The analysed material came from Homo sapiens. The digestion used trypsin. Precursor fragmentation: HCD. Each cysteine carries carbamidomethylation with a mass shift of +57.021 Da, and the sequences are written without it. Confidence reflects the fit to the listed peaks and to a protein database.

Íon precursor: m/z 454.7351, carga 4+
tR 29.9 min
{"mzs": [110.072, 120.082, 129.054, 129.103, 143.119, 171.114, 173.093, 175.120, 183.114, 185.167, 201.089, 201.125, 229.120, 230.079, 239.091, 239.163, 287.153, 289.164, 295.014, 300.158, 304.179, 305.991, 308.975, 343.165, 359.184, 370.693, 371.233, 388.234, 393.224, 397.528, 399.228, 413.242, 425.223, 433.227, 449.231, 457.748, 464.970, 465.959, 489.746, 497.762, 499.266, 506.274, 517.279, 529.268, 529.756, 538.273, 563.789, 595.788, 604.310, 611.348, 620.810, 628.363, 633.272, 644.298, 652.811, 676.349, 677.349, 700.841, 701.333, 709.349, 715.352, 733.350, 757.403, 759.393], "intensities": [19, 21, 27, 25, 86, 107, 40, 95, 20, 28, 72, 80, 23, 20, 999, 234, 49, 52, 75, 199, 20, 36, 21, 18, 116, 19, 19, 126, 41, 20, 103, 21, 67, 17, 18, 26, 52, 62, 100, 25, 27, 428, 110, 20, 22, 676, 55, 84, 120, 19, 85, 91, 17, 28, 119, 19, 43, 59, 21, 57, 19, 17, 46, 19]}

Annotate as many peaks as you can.
143.119 a2; 171.114 b2; 175.120 y1; 300.158 b3; 343.165 internal-LND; 359.184 y8+++; 371.233 a4; 393.224 y6-CH4SO++; 397.528 y9+++; 399.228 b4; 413.242 internal-AEVL; 425.223 y6++; 457.748 y7-CH4SO++; 489.746 y7++; 506.274 y8-CH4SO++; 529.268 y8-H2O++; 529.756 y8-NH3++; 538.273 y8++; 563.789 y9-CH4SO++; 595.788 y9++; 620.810 y10-CH4SO++; 644.298 y10-NH3++; 652.811 y10++; 677.349 y11-CH4SO++; 700.841 y11-NH3++; 709.349 y11++

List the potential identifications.
VAEVLNDPENM[Oxidation]EKRR
Match probability: 99%

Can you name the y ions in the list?
y1, y6, y7, y8, y9, y10 and y11.